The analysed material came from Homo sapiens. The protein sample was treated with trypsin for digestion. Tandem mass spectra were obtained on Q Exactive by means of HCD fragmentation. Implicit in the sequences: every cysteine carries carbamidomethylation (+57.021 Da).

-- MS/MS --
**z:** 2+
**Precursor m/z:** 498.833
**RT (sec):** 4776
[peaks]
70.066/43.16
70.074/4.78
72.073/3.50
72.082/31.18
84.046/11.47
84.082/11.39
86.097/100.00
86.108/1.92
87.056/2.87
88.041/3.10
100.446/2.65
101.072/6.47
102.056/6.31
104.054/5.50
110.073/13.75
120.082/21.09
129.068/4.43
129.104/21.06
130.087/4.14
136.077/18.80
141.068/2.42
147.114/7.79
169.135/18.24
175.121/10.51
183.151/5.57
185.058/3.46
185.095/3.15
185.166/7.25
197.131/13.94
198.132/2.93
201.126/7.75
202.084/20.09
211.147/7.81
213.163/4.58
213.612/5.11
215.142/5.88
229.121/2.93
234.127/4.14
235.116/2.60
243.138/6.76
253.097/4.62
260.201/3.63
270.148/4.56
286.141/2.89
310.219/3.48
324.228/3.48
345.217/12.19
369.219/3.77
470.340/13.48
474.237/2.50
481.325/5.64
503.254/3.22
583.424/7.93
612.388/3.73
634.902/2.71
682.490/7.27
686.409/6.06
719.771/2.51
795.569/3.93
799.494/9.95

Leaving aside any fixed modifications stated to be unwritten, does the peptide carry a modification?
No, nothing to report.

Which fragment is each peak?
- 86.10: imm. L/I
- 70.07: imm. P
- 72.08: imm. V
- 129.10: y1-H2O
- 202.08: b2
- 470.34: y4
- 84.08: imm. K-NH3
- 583.42: y5
- 211.15: internal-IP
- 147.11: y1
- 682.49: y6
- 185.17: internal-IV-CO
- 183.15: internal-IP-CO
- 213.16: internal-IV
- 130.09: y1-NH3
- 795.57: y7
- 260.20: y2
- 185.06: b2-NH3
- 87.06: imm. N

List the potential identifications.
SNIVIPLIK - confident

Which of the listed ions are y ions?
y1, y2, y4, y5, y6 and y7.

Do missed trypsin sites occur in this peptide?
No, none.

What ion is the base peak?
The ion imm. L/I gives the peak at m/z 86.097; it corresponds to the immonium ion of leucine or isoleucine.

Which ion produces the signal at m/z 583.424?
The ion y5 gives the peak at m/z 583.424; it corresponds to the last 5 residues (IPLIK), charge 1+.